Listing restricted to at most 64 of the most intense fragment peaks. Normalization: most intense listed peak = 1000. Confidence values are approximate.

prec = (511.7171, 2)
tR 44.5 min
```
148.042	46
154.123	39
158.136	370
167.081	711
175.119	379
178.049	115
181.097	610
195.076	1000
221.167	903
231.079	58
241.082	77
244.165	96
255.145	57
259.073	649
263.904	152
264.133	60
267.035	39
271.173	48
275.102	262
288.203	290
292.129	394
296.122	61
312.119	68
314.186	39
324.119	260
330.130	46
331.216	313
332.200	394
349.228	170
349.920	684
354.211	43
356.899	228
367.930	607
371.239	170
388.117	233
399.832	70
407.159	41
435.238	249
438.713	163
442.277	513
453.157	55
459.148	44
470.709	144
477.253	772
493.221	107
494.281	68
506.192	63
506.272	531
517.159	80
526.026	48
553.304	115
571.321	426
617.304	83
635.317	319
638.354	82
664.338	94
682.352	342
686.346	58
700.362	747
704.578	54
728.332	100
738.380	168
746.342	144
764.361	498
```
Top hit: (-17.03)-QM(+15.99)EEAM(+15.99)IR
Chance of being right: 0.99
Alternative assignments: none
Modifications: cyclisation to pyroglutamate on the N-terminus, oxidation on M2 and oxidation on M6 | Elemental formula: C40H67N11O16S2 | Precursor error: -1.2 ppm | Explained intensity: 43% | Cleavages seen: 6 of 7 | Source protein: J domain-containing protein (CHLRE_06g260350v5, A0A2K3DMQ4) | Position in protein: 532-539 | Species: Chlamydomonas reinhardtii | Precursor neutral mass: 1021.420 Da
Fragment matches: 175.119: y1, 288.203: y2, 435.238: y3, 506.272: y4, 635.317: y5, 764.361: y6, 259.073: b2, 388.117: b3, 517.159: b4, 271.173: y2-NH3, 371.239: y3-CH4SO, 442.277: y4-CH4SO, 571.321: y5-CH4SO, 617.304: y5-H2O, 700.362: y6-CH4SO, 746.342: y6-H2O, 195.076: b2-CH4SO, 324.119: b3-CH4SO, 231.079: a2, 312.119: EEA-H2O internal, 330.130: EEA internal

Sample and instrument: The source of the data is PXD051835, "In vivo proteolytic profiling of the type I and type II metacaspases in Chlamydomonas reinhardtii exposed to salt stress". Organism of origin: Chlamydomonas reinhardtii. Proteins were proteolysed with trypsin. Spectra from Q Exactive HF.